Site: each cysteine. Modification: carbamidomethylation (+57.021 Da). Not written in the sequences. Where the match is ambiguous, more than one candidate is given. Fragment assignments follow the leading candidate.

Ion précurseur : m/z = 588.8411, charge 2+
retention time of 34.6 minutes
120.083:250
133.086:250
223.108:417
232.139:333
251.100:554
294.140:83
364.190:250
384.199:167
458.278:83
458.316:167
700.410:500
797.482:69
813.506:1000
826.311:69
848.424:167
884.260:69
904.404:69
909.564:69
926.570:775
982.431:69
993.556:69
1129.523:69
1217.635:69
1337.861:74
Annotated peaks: y2 232.139, y4 458.316, y6 700.410, y7 813.506, y8 926.570, b2 251.100, b3 364.190, y8-NH3 909.564, a2 223.108
Candidate: SYILNQLLGR - secure
Error: +1.2 ppm
Cleavages seen: 5 of 9
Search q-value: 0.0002
Protein's organism: Cicer arietinum
Residues whose order the peaks leave open: S1-Y2, N5-Q6, G9-R10

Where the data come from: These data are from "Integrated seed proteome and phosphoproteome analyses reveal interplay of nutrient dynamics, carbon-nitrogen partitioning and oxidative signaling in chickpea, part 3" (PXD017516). The sample material stems from Cicer arietinum. Phenol extraction with methanolic ammonium acetate precipitation, TFE-based in-solution trypsin digestion, TiO2 phosphopeptide enrichment; LC-MS/MS on TripleTOF 6600. Recorded for this sample: material: seed; extract: TiO2 phosphopeptide enrichment. Digestion was done with trypsin. Data were collected on TripleTOF 6600.